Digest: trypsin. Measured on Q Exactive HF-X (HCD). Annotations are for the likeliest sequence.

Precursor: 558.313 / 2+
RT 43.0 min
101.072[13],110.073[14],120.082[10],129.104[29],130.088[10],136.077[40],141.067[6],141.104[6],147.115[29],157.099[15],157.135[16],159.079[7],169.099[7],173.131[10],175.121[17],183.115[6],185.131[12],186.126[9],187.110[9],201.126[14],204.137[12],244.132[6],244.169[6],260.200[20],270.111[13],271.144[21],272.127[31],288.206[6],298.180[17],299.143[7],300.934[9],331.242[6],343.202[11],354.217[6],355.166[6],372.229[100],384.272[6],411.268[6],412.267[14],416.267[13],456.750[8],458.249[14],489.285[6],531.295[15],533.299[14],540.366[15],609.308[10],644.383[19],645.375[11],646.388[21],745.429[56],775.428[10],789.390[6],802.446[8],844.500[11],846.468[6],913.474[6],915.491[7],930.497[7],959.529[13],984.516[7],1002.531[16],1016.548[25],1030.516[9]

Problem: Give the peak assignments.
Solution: 175.12 [y1]; 288.21 [y2]; 416.27 [y3]; 531.30 [y4]; 644.38 [y5]; 745.43 [y6]; 844.50 [y7]; 959.53 [y8]; 1016.55 [y9]; 157.10 [b2]; 272.13 [b3]; 129.10 [a2]; 244.13 [a3]; 101.07 [immonium Q]

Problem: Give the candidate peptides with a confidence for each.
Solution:
1) VGN(+0.98)VTLDQIR - secure

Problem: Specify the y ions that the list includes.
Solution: y1, y2, y3, y4, y5, y6, y7, y8 and y9.

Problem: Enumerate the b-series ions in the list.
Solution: b2 and b3.